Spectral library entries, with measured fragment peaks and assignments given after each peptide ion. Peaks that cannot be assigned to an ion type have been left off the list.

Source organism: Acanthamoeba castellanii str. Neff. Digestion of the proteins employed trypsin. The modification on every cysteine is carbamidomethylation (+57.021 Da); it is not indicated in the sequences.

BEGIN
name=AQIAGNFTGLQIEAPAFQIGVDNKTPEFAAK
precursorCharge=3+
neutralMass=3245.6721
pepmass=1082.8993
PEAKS
101.072 = 4.6% imm(Q)
120.081 = 5.1% imm(F)
129.103 = 6.8% y1-H2O
147.113 = 4.4% y1
183.077 = 12.8% b2-NH3
200.103 = 66.7% b2
242.150 = 5.2% internal QI
289.187 = 6.4% y3
313.187 = 26.1% b3
384.224 = 7.6% b4
436.258 = 7.6% y4
444.227 = 5.4% internal PAFQ
538.262 = 11.1% b6-NH3
557.306 = 4.1% internal PAFQI
662.351 = 31.1% y6
685.324 = 5.2% b7-NH3
695.373 = 4.3% y13²⁺
702.357 = 9.8% b7
763.399 = 10.9% y7
786.377 = 5.3% b8-NH3
952.499 = 20.6% y18²⁺
956.478 = 4.7% b10-NH3
1005.539 = 21.4% y9
1120.563 = 13.9% y10
1194.142 = 4.4% y22²⁺
1219.629 = 4.3% y11
1273.179 = 12.7% y24²⁺
1276.653 = 27.8% y12
1389.739 = 8.6% y13
1664.857 = 7.0% y15
1832.957 = 100.0% y17
2033.043 = 39.8% y19
2146.115 = 48.1% y20
2257.161 = 33.2% y21-NH3
2274.177 = 26.8% y21
2545.332 = 40.0% y24
2692.406 = 21.8% y25
2806.461 = 9.1% y26
2863.458 = 38.6% y27
2934.507 = 38.1% y28
END
Probability correct: 0.99

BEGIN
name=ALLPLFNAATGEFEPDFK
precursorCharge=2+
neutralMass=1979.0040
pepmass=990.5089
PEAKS
120.081 = 13.4% imm(F)
129.103 = 11.6% y1-H2O
147.113 = 4.5% y1
157.133 = 25.8% a2
183.149 = 45.1% internal LP-CO
185.128 = 49.5% b2
211.144 = 43.8% internal LP
213.088 = 4.3% internal PD
294.181 = 52.0% y2
298.212 = 7.3% b3
324.228 = 4.6% internal LLP
358.215 = 23.0% internal PLF
395.265 = 6.2% b4
472.256 = 21.9% internal PLFN
506.261 = 100.0% y4
543.293 = 21.4% internal PLFNA
617.291 = 4.1% y5-H2O
782.367 = 8.1% y6
841.901 = 24.9% y15²⁺
968.426 = 45.2% y8
1069.479 = 65.0% y9
1140.522 = 76.6% y10
1211.534 = 25.6% y11
1325.610 = 32.5% y12
1472.672 = 34.0% y13
END
Probability correct: 0.99

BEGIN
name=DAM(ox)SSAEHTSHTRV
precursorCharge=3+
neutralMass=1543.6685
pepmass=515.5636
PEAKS
102.055 = 14.1% imm(E)
104.053 = 63.1% imm(M)
110.072 = 45.3% imm(H)
112.088 = 7.1% imm(R-NH3)
483.739 = 6.3% y8²⁺
512.297 = 4.7% y4
599.325 = 21.9% y5
700.372 = 30.1% y6
837.430 = 21.8% y7
1124.548 = 25.9% y10
1193.560 = 14.1% y11-H2O
1211.575 = 100.0% y11
END
Probability correct: 0.99